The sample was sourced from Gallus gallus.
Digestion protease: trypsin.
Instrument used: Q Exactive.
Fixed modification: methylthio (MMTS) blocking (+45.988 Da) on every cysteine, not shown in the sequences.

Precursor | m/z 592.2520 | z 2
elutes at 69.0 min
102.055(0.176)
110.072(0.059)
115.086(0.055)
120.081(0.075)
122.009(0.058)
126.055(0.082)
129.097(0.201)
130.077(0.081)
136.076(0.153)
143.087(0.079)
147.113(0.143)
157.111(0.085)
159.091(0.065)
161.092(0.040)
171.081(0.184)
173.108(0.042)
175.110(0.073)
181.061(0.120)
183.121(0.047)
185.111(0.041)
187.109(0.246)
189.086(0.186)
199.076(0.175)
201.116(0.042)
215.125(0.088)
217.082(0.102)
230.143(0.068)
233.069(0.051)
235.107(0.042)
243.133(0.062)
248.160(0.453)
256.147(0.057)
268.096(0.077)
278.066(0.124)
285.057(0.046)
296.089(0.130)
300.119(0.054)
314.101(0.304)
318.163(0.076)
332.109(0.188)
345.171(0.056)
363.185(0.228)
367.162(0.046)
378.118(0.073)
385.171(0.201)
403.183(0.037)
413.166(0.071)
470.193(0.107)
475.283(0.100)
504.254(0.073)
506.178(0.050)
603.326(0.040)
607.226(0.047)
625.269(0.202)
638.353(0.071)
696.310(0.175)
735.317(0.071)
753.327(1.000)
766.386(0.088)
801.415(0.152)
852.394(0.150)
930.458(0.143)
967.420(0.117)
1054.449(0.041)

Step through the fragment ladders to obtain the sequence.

The precursor is at m/z 592.2520, its charge is 2+, and its neutral mass is 1182.489 Da.

y ions read from the C-terminal end; the starting point is water plus a proton (19.018):
y1 147.113: +128.095 = K
y2 248.160: +101.047 = T
y3 363.185: +115.025 = D
y5 625.269: +262.084 = possibly C(+45.99) + L/I, or D + F, or M + M
y6 696.310: +71.041 = A
y7 753.327: +57.017 = G
y8 852.394: +99.067 = V
y9 967.420: +115.026 = D
y10 1054.449: +87.029 = S
Subtracting the last y ion from MH+: 129.05 = E

Here is the b series, read from the N-terminus and starting from a proton (1.007):
b2 217.082: +216.075 = possibly D + T, or E + S
b3 332.109: +115.027 = D

Reading, N- to C-terminus: ESDVGA<gap 262.084>DTK (unresolved stretches are given as masses).

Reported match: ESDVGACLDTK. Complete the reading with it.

262.084: C(mmts)L, 262.081 by calculation
Peptide mass: 1182.490 Da (calculated).

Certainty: confident, 99%
Assignments:
mz,ion
753.327,y7
248.160,y2
314.101,b3-H2O
363.185,y3
625.269,y5
332.109,b3
189.086,a2
102.055,a1
696.310,y6
852.394,y8
147.113,y1
967.420,y9
470.193,b5-H2O
217.082,b2
378.118,CLD internal
413.166,b4-H2O
735.317,y7-H2O
1054.449,y10